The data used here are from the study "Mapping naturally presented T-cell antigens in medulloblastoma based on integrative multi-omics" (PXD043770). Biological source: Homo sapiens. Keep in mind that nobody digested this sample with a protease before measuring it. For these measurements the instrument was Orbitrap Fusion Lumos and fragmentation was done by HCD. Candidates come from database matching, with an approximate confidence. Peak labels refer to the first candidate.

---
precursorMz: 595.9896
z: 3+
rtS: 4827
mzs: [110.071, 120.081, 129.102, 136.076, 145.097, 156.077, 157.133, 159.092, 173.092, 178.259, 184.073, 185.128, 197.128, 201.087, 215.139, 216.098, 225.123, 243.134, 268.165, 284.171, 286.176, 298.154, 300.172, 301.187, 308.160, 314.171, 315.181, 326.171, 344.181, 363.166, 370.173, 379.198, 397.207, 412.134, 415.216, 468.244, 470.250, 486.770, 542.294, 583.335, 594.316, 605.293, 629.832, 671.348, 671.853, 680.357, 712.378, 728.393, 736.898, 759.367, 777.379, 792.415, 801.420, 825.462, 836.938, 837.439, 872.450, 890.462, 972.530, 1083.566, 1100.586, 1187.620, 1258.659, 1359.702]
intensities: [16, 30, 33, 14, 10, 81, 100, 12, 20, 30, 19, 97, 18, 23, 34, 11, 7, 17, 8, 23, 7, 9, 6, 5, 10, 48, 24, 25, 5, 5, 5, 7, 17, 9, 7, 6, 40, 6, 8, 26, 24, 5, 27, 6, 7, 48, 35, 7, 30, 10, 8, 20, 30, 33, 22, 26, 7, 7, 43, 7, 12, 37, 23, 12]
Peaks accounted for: y1 at 156.08, y2 at 284.17, y3 at 470.25, y4 at 583.34, y5 at 712.38, y6 at 825.46, y7 at 972.53, y7 2+ at 486.77, y8 at 1100.59, y9 at 1187.62, y9 2+ at 594.32, y10 at 1258.66, y10 2+ at 629.83, y11 at 1359.70, y11 2+ at 680.36, y12 2+ at 736.90, y13 2+ at 801.42, y14 2+ at 836.94, b2 at 185.13, b3 at 314.17, y8-NH3 at 1083.57, y11-H2O 2+ at 671.35, y13-H2O 2+ at 792.42, a2 at 157.13, a3 at 286.18, int TA-CO at 145.10, int TA at 173.09, int LT-H2O at 197.13, int AE at 201.09, int LT at 215.14, int SQ at 216.10, int EL-H2O at 225.12, int EL at 243.13, int IW at 300.17, int WK at 315.18, int ELT-H2O at 326.17, int ELT at 344.18, int SQF at 363.17, int AELT at 415.22, int LEIW at 542.29, imm H at 110.07, imm F at 120.08, imm W at 159.09, y11-H2O 2+ M+1 at 671.85, y14 2+ M+1 at 837.44
First choice: LAELTASQFLEIWKH (confidence 99%)
Calculated monoisotopic mass: 1784.9461 Da; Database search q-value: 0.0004; Residues whose order the peaks leave open: none